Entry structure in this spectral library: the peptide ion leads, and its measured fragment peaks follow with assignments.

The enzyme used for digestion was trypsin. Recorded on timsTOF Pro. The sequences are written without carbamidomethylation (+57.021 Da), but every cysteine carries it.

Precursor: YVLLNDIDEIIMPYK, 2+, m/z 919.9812
<peaks>
214.152 87
226.084 84
235.148 206 "a2"
242.153 102
247.145 77
258.152 81
261.123 165
263.141 625 "b2"
263.154 134
266.110 181
266.117 70
274.185 103
326.241 84 "internal VLL"
332.207 80
351.182 109
357.174 129
357.194 76
360.174 80
366.174 70
371.182 70
373.189 81
376.222 619 "b3"
377.230 479
390.217 72
407.228 999 "y3"
407.939 71
411.228 72
413.246 72
440.211 71
461.326 92
469.251 160
471.251 84
480.240 91
485.237 193
489.319 154
496.342 87
497.240 87
527.278 94
528.279 174
538.269 929 "y4"
540.374 127
557.722 83
559.197 82
572.248 193
581.334 75
585.359 161
587.224 143
598.314 131
599.333 99
600.318 77
603.289 72
617.307 89
633.308 100
637.290 85
640.821 79
652.351 111
655.380 116
659.311 96
666.314 90
668.332 88
685.329 188
699.336 113
700.316 91
706.353 103
714.406 90
718.379 76 "b6"
719.374 165
727.309 72
733.372 71
738.359 70
738.497 74
752.376 100
756.388 89
774.738 83
788.918 93 "y13^2+"
799.437 111
799.949 75
813.400 121
813.431 87
814.405 208
827.496 103
833.011 72
838.436 74
842.454 111
898.459 179
907.474 98
909.454 105
911.469 107 "p-NH3^2+"
911.978 136 "p-NH3^2+ M+1"
943.665 115
997.586 103
1008.508 409 "y8"
1064.599 87
1121.628 87
1126.631 73
1161.039 86
1186.584 126
1236.616 80 "y10"
1476.705 85
1839.017 327
</peaks>
Posterior probability: 99%

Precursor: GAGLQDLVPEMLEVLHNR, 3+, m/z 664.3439
<peaks>
207.116 59
216.101 69
244.097 49
272.170 70
299.172 114 "b4"
322.142 51
339.175 82
340.172 48
357.180 244
374.177 65
385.209 48
387.734 52
397.211 44
398.173 160
402.720 43
410.207 46 "b5-NH3"
413.212 75
413.225 65
423.190 56
426.224 295 "y3"
428.267 50
441.267 78
442.252 56
444.234 43
458.257 57
460.271 53
461.249 43
471.232 50
472.222 45
479.252 57
480.208 51
494.215 44
497.234 54
498.294 53
500.284 47
502.232 58
509.283 56
524.241 73 "b6-H2O"
525.225 43 "b6-NH3"
539.298 44 "y4"
544.791 74
553.303 81
559.621 99
570.794 47 "y9^2+"
575.210 46
583.373 49
591.322 53
600.268 81 "internal PEMLE"
600.290 51
601.264 68
619.372 91
619.973 62
621.321 65
632.320 62
638.368 90 "y5"
641.327 66
642.453 53
652.318 58
655.336 128 "b7"
668.849 166 "y11^2+"
669.901 84
672.426 53
700.336 44
701.357 44
708.392 45
736.415 69
740.414 58
742.390 61
743.775 47
750.397 48 "y6-NH3"
754.404 51 "b8"
767.411 47 "y6"
767.433 48
768.419 49
769.414 66
788.396 56
795.433 47
804.439 107
806.987 46
814.079 95
837.470 154
838.427 46 "y14-NH3^2+"
838.923 119
847.434 49
852.394 93
863.473 59 "y7-NH3"
880.504 104 "y7"
912.503 47
937.423 56
948.471 55
958.015 53
966.471 73
1011.547 61 "y8"
1012.490 93
1012.552 84
1076.041 53
1237.636 999 "y10"
1305.560 45
1337.708 296
1449.755 151
</peaks>
Posterior probability: 99%